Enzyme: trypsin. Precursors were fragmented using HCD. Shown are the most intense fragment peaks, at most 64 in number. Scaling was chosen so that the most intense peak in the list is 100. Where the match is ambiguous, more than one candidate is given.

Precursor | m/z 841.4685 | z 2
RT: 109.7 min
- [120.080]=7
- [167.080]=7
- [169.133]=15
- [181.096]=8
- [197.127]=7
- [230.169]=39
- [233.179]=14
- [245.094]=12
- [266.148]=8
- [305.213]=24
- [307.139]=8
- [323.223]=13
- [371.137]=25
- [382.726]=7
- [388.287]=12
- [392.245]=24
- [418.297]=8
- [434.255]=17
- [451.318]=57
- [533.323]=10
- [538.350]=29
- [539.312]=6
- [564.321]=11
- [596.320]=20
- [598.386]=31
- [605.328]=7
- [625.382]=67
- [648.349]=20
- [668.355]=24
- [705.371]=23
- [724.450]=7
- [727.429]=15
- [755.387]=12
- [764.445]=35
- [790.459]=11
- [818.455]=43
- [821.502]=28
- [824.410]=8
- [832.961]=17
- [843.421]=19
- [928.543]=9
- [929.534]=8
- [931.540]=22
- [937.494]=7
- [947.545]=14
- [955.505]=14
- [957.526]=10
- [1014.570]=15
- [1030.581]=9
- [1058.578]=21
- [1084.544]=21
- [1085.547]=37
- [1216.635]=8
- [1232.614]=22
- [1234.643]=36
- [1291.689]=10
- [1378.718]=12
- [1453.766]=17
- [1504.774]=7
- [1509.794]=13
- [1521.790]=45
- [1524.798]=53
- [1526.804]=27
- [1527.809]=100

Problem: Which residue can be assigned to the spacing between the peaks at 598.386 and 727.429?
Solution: The difference is 129.043, which corresponds to glutamate (E), residue mass 129.043.

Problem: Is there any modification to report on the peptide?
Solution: Yes. The peptide carries the following: a TMTpro tag on the N-terminus and a TMTpro tag on K9.

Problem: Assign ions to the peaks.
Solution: imm. F 120.080; cleaved tag 305.213; b1 392.245; y1 451.318; b2 539.312; y2 598.386; b3 668.355; y3 727.429; b4 755.387; b5-H2O 824.410; b6-H2O 937.494; b6 955.505; y6 1014.570; b7 1084.544

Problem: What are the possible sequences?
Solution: [TMTpro]-SFESSLEFK[TMTpro], 0.99

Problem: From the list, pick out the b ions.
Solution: b1, b2, b3, b4, b6 and b7.

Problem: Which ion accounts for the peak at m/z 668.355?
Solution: The identity of the m/z 668.355 peak is b3: the first 3 residues (SFE), charge 1+.

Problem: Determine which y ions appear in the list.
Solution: y1, y2, y3 and y6.

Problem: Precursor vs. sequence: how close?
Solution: Calculated m/z: 841.4683; error: +0.3 ppm.